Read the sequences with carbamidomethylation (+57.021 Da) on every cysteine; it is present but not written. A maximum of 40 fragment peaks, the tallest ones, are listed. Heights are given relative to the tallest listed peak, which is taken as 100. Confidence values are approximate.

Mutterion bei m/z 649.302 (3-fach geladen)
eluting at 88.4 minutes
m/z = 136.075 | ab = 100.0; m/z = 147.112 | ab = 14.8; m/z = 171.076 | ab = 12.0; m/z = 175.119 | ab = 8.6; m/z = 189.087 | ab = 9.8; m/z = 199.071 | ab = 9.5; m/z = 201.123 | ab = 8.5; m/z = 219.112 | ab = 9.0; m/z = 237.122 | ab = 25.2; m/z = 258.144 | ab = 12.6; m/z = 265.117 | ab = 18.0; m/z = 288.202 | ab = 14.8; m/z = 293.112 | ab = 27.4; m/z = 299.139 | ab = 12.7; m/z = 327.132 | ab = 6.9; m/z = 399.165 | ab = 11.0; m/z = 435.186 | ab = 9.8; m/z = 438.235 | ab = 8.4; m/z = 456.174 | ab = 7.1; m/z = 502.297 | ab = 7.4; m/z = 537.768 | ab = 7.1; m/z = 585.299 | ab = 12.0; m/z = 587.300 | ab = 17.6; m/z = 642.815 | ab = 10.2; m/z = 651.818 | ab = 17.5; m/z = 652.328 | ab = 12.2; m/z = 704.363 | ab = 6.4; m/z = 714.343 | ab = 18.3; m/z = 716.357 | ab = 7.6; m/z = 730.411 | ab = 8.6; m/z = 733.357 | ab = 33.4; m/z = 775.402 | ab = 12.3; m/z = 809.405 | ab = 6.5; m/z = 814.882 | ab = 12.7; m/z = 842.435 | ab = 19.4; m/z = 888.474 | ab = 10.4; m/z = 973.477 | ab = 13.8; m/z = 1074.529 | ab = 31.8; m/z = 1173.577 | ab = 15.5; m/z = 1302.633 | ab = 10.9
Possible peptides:
1. ESTYYEVTMKEFYQK (secure, 99%)
Mods: none
Calculated mass: 1944.8815 Da
Source protein: Spore copper-dependent laccase (Outer coat) (BATR1942_00660, A0ABN3Z8T9)
Neutral mass: 1944.884 Da
Order not shown by the fragments: E1-T3, Y13-Q14
Explained peaks: 147.11 is y1 | 438.24 is y3 | 585.30 is y4 | 714.34 is y5 | 842.44 is y6 | 973.48 is y7 | 1074.53 is y8 | 537.77 is y8 2+ | 1173.58 is y9 | 587.30 is y9 2+ | 1302.63 is y10 | 651.82 is y10 2+ | 733.36 is y11 2+ | 814.88 is y12 2+ | 258.14 is y2-NH3 | 642.82 is y10-H2O 2+ | 199.07 is b2-H2O | 189.09 is a2 | 201.12 is VT internal | 237.12 is TY-CO internal | 265.12 is TY internal | 293.11 is YE internal | 299.14 is YY-CO internal | 327.13 is YY internal | 456.17 is YYE internal | 136.08 is Imm-Y

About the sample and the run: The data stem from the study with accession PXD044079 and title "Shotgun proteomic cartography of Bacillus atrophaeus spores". Sample organism: Bacillus atrophaeus ATCC 9372. Proteolysis was carried out with trypsin. MS instrument: Q Exactive HF.